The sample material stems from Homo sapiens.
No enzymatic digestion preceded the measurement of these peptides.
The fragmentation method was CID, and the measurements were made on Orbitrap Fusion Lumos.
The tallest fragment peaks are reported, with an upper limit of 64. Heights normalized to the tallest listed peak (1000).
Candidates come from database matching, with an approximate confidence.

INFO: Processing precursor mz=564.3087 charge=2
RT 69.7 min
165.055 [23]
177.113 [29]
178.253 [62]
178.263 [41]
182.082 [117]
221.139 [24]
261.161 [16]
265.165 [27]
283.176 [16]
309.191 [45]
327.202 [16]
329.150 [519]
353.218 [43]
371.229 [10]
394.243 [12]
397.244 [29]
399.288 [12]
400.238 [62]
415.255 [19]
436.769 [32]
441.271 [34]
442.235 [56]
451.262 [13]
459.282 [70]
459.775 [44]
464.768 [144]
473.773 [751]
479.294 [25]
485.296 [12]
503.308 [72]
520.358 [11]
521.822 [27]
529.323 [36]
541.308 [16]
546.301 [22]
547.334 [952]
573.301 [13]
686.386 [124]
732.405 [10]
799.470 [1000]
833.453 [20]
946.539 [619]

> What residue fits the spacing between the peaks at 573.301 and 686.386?
The interval measures 113.085 and matches leucine or isoleucine (L/I), residue mass 113.084.

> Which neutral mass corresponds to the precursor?
It comes to 1126.603 Da, via (m/z − 1.00728) × 2.

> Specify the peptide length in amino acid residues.
A total of 9 residues.

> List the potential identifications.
{"RLSDTLLFY": "fairly high", "NKTQTILFY": "very low"}
The evidence is split between these peptides.

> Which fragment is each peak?
182.08 -> y1, 261.16 -> int LF, 329.15 -> y2, 400.24 -> b7^2, 442.24 -> y3, 464.77 -> b8-H2O^2, 473.77 -> b8^2, 573.30 -> b5, 686.39 -> b6, 799.47 -> b7, 946.54 -> b8

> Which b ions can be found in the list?
b5, b6, b7 and b8.

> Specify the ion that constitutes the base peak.
For m/z 799.470, the assignment is b7: the first 7 residues (RLSDTLL), charge 1+.

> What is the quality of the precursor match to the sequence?
Using the theoretical m/z of 564.3084, one obtains an error of +0.5 ppm.

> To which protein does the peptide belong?
Protein C-mannosyl-transferase DPY19L3 (DPY19L3, Q6ZPD9), residues 411 to 419.